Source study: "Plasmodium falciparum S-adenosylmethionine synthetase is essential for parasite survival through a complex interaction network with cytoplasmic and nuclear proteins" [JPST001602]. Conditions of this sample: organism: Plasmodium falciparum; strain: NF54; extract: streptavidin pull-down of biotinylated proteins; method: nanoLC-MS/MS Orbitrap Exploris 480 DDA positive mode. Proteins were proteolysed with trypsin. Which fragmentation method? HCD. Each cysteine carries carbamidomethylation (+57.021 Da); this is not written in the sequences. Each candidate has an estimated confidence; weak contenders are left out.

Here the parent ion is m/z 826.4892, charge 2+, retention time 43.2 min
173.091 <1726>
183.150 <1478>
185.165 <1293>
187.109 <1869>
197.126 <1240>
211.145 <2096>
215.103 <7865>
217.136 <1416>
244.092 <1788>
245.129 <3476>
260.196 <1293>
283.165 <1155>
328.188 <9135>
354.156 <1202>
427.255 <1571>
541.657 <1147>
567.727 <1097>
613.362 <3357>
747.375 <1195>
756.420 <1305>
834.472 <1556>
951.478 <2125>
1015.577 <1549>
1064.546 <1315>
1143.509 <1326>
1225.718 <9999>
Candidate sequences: {"DVLVPLLEQASINIK": "90%"}
Molecular formula: C75H130N18O23 | Intensity explained: 64% | Bonds covered: 5 of 14 | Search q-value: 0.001
Assignments:
173.091 <1726> "none"
183.150 <1478> "int. PL-CO"
185.165 <1293> "none"
187.109 <1869> "a2"
197.126 <1240> "none"
211.145 <2096> "int. PL"
215.103 <7865> "b2"
217.136 <1416> "none"
244.092 <1788> "none"
245.129 <3476> "none"
260.196 <1293> "y2"
283.165 <1155> "none"
328.188 <9135> "b3"
354.156 <1202> "none"
427.255 <1571> "b4"
541.657 <1147> "none"
567.727 <1097> "none"
613.362 <3357> "y11(2+)"
747.375 <1195> "none"
756.420 <1305> "y7-NH3"
834.472 <1556> "none"
951.478 <2125> "none"
1015.577 <1549> "y9"
1064.546 <1315> "none"
1143.509 <1326> "none"
1225.718 <9999> "y11"